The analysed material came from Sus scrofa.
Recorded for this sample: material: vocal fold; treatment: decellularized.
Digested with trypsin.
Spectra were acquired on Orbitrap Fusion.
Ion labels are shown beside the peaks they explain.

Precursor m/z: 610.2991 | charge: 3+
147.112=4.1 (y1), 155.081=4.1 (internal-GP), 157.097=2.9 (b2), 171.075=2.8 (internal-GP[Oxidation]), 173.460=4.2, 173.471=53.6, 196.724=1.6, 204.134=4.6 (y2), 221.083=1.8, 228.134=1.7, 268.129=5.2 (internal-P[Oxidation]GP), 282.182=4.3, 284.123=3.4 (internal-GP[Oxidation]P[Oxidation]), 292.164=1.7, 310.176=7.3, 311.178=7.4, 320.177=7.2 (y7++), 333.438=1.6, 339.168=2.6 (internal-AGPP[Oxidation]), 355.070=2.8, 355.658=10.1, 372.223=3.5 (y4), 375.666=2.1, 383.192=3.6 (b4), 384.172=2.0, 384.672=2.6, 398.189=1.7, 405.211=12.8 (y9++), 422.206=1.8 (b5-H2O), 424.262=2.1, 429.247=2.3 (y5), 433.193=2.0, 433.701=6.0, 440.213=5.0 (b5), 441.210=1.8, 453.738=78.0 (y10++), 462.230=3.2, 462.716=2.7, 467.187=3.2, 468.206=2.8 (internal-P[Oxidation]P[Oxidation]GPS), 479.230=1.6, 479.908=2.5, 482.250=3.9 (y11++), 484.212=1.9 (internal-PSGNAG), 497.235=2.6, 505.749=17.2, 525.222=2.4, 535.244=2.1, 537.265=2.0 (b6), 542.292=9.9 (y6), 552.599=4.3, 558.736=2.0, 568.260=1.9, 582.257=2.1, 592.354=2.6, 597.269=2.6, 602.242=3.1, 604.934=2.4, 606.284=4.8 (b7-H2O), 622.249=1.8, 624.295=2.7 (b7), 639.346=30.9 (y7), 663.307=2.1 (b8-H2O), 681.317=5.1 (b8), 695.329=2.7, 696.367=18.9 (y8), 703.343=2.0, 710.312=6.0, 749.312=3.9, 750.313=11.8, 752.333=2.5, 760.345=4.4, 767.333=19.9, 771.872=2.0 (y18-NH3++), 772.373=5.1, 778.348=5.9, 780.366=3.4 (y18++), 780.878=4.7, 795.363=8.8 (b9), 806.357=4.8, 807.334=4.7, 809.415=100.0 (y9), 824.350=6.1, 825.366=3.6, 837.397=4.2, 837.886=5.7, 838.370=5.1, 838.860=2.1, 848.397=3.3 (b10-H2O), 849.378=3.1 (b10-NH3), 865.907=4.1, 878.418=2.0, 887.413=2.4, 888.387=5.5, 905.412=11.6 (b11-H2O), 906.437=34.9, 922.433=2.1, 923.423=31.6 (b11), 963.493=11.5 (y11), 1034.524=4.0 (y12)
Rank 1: VGP[Oxidation]P[Oxidation]GPSGNAGPP[Oxidation]GPP[Oxidation]GPAGK
Confidence: 85%
Mods: oxidation on P3, oxidation on P4, oxidation on P13 and oxidation on P16 | Calculated mass: 1827.8751 Da | Share of listed intensity explained: 55% | Precursor neutral mass: 1827.875 Da